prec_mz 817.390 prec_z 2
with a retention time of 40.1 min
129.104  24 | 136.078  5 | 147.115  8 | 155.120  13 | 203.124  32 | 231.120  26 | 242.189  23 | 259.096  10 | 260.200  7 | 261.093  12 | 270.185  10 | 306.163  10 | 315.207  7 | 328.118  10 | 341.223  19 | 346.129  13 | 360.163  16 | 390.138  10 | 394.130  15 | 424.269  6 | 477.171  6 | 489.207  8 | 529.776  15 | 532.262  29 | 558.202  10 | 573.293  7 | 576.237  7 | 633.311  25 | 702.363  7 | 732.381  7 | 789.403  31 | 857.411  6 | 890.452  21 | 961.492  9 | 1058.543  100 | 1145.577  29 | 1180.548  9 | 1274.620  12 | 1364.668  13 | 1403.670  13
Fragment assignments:
203.124: a2
231.120: b2
259.096: int(EE)
261.093: int(ME)
306.163: y2
328.118: int(EES-H2O)
346.129: int(EES)
360.163: b3
390.138: int(MEE)
477.171: int(MEES)
489.207: b4
529.776: y10^2
532.262: y4
573.293: y11^2
576.237: b5
633.311: y5
732.381: y6
789.403: y7
890.452: y8
961.492: y9
1058.543: y10
1145.577: y11
1274.620: y12
1403.670: y13
Match: VMEESPATGVTPEMR 99%
Modifications: none
Molecular formula: C67H112N18O25S2
Share of listed intensity explained: 72%
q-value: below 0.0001
Stretches of unproven order: V1-M2, P12-E13, M14-R15

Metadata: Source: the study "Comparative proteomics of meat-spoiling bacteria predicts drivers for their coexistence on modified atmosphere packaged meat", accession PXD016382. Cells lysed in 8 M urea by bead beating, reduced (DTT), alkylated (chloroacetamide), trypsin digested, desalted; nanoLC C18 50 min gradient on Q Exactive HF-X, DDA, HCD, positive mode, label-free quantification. The sample: material: bacterial cells; medium: meat simulation medium; time: exponential growth phase. The digest was prepared with trypsin. The measurements used Q Exactive HF-X as the mass spectrometer and HCD for fragmentation.